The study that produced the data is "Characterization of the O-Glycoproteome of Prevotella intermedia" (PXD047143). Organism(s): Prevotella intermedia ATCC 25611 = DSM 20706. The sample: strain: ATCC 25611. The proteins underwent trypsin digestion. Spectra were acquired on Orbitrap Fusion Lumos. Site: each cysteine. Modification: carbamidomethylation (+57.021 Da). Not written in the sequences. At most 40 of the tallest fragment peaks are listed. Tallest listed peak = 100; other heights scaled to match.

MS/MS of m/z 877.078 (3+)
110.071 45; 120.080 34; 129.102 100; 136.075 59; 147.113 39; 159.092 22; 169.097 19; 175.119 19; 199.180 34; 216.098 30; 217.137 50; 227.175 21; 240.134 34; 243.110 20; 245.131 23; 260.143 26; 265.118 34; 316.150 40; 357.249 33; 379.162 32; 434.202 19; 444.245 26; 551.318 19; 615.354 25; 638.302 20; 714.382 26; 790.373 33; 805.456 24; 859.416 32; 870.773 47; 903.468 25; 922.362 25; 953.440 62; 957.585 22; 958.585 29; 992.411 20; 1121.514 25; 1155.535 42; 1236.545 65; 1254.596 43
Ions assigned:
y3: 316.15
y4: 444.25
y7: 790.37
y8: 953.44
b2: 245.13
b5: 615.35
b7: 859.42
b9: 1121.51
b10: 1236.55
a2: 217.14
int. YTN: 379.16
immonium F: 120.08
immonium Y: 136.08
Leading candidate: MIEKLEDFDDVQNVYTNMKPAE (confidence 0.90)
Mods: none | Monoisotopic mass: 2628.2088 Da | Intensity explained: 38% | Cleavages seen: 9 of 21 | Species: Prevotella intermedia | Stretches of unproven order: M1-I2, E3-L5, E6-D7, F8-D9, V11-V14, T16-M18, P20-E22